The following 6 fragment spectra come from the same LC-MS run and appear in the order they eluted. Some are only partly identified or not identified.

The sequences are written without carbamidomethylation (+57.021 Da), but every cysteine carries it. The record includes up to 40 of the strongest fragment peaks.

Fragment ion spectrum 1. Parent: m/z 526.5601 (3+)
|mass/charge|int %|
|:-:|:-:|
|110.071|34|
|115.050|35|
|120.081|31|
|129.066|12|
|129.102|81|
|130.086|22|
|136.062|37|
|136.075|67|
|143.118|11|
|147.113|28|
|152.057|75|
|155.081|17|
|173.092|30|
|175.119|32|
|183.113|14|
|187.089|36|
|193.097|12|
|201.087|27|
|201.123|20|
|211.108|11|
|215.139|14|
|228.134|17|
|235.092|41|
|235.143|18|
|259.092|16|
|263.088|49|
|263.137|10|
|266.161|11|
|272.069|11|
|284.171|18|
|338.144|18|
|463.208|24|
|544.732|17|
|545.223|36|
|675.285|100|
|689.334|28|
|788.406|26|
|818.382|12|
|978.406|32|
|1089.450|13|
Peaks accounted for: y1 (147.113), y2 (284.171), y6 (689.334), y7 (818.382), y8 (978.406), b1 (115.050), y1-H2O (129.102), y1-NH3 (130.086), y2-H2O (266.161), y9-NH3 (1089.450), y9-H2O^2 (544.732), y9-NH3^2 (545.223), immonium H (110.071), immonium F (120.081)
Best hit: (+43.01)-AEEVQCEGNSFHK
Probability correct: 99%
Share of listed intensity explained: 35%; Protein match: Cysteine and glycine-rich protein 1 (CSRP1, P21291); Species: Homo sapiens

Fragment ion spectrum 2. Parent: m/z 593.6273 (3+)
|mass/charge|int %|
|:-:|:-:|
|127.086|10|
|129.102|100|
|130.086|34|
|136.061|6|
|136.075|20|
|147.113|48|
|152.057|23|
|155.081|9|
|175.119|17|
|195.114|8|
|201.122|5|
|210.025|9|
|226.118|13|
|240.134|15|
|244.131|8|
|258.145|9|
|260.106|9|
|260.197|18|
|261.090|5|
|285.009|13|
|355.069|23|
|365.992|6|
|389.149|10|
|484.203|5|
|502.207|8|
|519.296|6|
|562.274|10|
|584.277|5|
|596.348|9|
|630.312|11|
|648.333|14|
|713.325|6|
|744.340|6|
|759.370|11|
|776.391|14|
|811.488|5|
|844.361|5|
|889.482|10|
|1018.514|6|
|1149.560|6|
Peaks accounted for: y1 (147.113), y2 (260.197), y4 (519.296), y5 (648.333), y6 (776.391), y7 (889.482), y8 (1018.514), y9 (1149.560), b2 (244.131), b4 (502.207), b5 (630.312), y1-H2O (129.102), y1-NH3 (130.086), y6-NH3 (759.370), b2-H2O (226.118), b4-H2O (484.203), QEM internal (389.149)
Best hit: KDEEKMEIQEMQLK
Probability correct: 50%
Alternatives: KDEEKMELQEMQLK (50%)
The I/L forms fit the peaks equally well.

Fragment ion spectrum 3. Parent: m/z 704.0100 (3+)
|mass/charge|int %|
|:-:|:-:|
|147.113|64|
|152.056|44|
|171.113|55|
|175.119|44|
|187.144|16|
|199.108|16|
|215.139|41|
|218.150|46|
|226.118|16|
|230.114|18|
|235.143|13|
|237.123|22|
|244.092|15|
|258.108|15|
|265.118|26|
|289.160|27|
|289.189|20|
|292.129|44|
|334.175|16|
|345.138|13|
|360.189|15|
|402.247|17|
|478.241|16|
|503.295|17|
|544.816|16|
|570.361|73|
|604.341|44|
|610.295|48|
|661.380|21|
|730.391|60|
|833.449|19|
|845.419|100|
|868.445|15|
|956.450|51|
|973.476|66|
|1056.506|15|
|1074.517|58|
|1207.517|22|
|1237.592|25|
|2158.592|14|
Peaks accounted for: y1 (147.113), y2 (218.150), y3 (289.189), y6 (570.361), y7 (730.391), y8 (845.419), y9 (973.476), y10 (1074.517), y11 (1237.592), y9-NH3 (956.450), y9-H2O^2 (478.241), y10-H2O (1056.506), y11-H2O^2 (610.295), AV internal (171.113), TQ internal (230.114), YT-CO internal (237.123), QD internal (244.092), YT internal (265.118), AVY internal (334.175), TQD internal (345.138)
Best hit: (+43.01)-M(+15.99)IEAAKAVYTQDCPLAAAK
Probability correct: 90%
Share of listed intensity explained: 63%; Protein match: Alanine--tRNA ligase, cytoplasmic (AARS1, P49588); Species: Homo sapiens

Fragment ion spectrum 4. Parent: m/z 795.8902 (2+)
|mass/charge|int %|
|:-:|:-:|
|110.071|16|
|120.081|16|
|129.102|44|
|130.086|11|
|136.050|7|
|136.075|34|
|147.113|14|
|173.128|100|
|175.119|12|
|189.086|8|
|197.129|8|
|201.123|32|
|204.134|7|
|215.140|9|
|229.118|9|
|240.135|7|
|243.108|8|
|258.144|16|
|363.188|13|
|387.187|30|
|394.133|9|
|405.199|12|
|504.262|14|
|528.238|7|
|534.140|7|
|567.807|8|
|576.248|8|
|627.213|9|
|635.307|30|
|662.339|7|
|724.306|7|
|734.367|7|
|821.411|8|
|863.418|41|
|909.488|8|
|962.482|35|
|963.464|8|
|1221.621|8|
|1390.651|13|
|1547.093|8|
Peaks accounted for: y1 (147.113), y3 (405.199), y4 (504.262), y5 (635.307), y6 (734.367), y7 (863.418), y8 (962.482), y12 (1390.651), b2 (201.123), b3 (258.144), b4 (387.187), y1-H2O (129.102), y1-NH3 (130.086), b3-H2O (240.135), a2 (173.128), VE internal (229.118), NQ internal (243.108)
Best hit: SIGENQVEVMVEEK
Probability correct: 99%
Share of listed intensity explained: 64%; Protein match: Caldesmon (CALD1, Q05682); Species: Homo sapiens

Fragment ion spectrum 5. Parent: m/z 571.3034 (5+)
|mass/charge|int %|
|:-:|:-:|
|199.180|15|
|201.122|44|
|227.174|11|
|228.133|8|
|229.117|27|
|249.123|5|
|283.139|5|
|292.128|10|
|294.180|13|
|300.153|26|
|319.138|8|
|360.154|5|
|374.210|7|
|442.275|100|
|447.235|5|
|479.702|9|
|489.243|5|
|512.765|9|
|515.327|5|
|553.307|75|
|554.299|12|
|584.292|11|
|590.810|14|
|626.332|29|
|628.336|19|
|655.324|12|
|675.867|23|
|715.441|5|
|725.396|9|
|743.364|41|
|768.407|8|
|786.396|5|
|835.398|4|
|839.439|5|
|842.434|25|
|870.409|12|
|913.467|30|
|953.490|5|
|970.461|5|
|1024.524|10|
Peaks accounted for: y2 (319.138), y3 (447.235), y4 (584.292), y5 (655.324), y6 (768.407), y7 (839.439), y8 (953.490), y9 (1024.524), y9^2 (512.765), y11^2 (590.810), y12^2 (626.332), y13^2 (675.867), y14^2 (725.396), b13-NH3^2 (743.364), a2 (292.128), VAG internal (228.133), PPV internal (294.180)
Best hit: (+43.01)-EFTPPVQAAYQKVVAGVANALAHKYH
Probability correct: 90%
Share of listed intensity explained: 33%; Protein match: Hemoglobin subunit beta (HBB, P68871); Species: Homo sapiens

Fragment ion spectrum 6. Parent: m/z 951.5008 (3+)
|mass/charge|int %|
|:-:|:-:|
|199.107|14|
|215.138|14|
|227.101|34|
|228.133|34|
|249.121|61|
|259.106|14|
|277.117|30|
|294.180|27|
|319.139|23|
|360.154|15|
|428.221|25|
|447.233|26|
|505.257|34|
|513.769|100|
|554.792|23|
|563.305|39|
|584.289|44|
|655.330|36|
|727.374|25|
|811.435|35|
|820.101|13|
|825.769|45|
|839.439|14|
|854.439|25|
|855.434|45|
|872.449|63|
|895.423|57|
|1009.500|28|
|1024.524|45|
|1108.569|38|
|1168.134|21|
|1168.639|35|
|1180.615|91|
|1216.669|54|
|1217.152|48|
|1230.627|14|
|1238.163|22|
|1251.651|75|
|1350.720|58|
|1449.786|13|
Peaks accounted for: y2 (319.139), y3 (447.233), y4 (584.289), y5 (655.330), y7 (839.439), y9 (1024.524), y11 (1180.615), y12 (1251.651), y13 (1350.720), y14 (1449.786), y22^2 (1168.134), y23^2 (1216.669), y23^3 (811.435), b8-H2O (895.423), VAG internal (228.133), PPV internal (294.180), y22^2 isotope (1168.639)
Best hit: (+43.01)-EFTPPVQAAYQKVVAGVANALAHKYH
Probability correct: 80%
Alternatives: EFTPPVQAAYQK(+43.01)VVAGVANALAHKYH (10%)
Same sequence; the site is what is uncertain.
Protein match: Hemoglobin subunit beta (HBB, P68871); Species: Homo sapiens

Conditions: Sample: Homo sapiens. Extracellular matrix remodelling in varicose saphenous veins was compared with normal saphenous veins using proteomics. ECM proteins were sequentially extracted with NaCl and guanidine hydrochloride from tissue of six patients per group. Sample details: material: saphenous vein tissue; clinical group: normal saphenous vein; extract: 0.5 M NaCl extract. The peptide ions were fragmented by HCD.